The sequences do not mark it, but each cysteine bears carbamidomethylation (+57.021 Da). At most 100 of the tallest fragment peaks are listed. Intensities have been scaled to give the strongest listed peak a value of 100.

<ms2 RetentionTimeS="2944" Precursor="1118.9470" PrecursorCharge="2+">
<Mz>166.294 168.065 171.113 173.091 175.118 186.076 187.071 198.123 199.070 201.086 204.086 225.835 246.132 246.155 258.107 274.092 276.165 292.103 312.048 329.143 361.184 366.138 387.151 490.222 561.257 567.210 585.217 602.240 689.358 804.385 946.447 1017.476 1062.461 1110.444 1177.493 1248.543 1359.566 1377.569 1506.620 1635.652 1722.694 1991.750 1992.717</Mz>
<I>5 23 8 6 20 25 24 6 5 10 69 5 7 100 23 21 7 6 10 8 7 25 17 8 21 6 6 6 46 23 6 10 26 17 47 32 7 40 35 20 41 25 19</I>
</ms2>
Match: GEAEQSEEEADEEDKAEDAR (very high, 99%)
Molecular formula: C86H133N25O45 | Precursor mass error: -4.2 ppm | Share of listed intensity explained: 70% | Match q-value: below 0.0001 | Order not shown by the fragments: G1-E2
What each peak is: int EA-CO at 173.091, y1+ at 175.118, b2+ at 187.071, int EA at 201.086, y2+ at 246.155, b3+ at 258.107, int AEQ at 329.143, y3+ at 361.184, b4+ at 387.151, y4+ at 490.222, y5+ at 561.257, b6-NH3+ at 585.217, b6+ at 602.240, y6+ at 689.358, y7+ at 804.385, y9+ at 1062.461, precursor-NH3++ at 1110.444, y10+ at 1177.493, y11+ at 1248.543, y12-H2O+ at 1359.566, y12+ at 1377.569, y13+ at 1506.620, y14+ at 1635.652, y15+ at 1722.694, b18+ at 1991.750

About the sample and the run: Species in the dataset: Macaca mulatta and Rattus norvegicus. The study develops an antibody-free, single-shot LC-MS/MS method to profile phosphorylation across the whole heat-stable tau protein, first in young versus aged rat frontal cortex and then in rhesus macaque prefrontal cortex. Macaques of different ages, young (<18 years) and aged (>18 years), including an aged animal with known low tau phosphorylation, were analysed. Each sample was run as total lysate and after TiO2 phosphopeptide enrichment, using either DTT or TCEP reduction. Conditions of this sample: material: dorsolateral prefrontal cortex; time: 19.5 years of age; age group: aged, low tau phosphorylation; extract: heat-stable fraction, TiO2 phosphopeptide enrichment. The protease here was trypsin. Instrument for these spectra: Q Exactive.